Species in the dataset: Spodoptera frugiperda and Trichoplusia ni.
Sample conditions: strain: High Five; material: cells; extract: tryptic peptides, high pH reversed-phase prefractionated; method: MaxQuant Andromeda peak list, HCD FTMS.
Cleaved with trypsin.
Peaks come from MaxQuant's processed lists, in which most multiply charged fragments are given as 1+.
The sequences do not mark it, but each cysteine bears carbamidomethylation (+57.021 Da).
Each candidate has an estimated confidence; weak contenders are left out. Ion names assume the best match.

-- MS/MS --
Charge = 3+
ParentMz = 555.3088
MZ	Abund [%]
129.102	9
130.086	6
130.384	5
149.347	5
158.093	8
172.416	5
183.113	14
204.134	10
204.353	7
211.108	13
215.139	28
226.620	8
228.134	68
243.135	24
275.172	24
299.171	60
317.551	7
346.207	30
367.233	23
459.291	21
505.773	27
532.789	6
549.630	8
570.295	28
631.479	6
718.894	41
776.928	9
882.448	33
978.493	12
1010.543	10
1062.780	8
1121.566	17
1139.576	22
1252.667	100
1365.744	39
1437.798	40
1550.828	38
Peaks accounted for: y2 +GK 204.13, y3 +A 275.17, y4 +A 346.21, y5 +I 459.29, y9 882.45, y10 +K 1010.54, y10++ 505.77, y11 +E 1139.58, y11++ 570.30, y12 +I 1252.67, y13 +I 1365.74, y14++ +A 718.89, y15 +N 1550.83, b2 +LN 228.13, b3 +A 299.17, y1-H2O 129.10, y1-NH3 130.09, y11-H2O 1121.57, b2-NH3 211.11, precursor-NH3+++ 549.63, int IE-CO 215.14, int IE 243.14
Candidates:
  LNAIIEKNDGHIAAGK, secure
Modifications: none; Chemical formula: C72H122N22O23; Precursor error: -0.4 ppm; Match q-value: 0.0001; Neutral mass: 1662.905 Da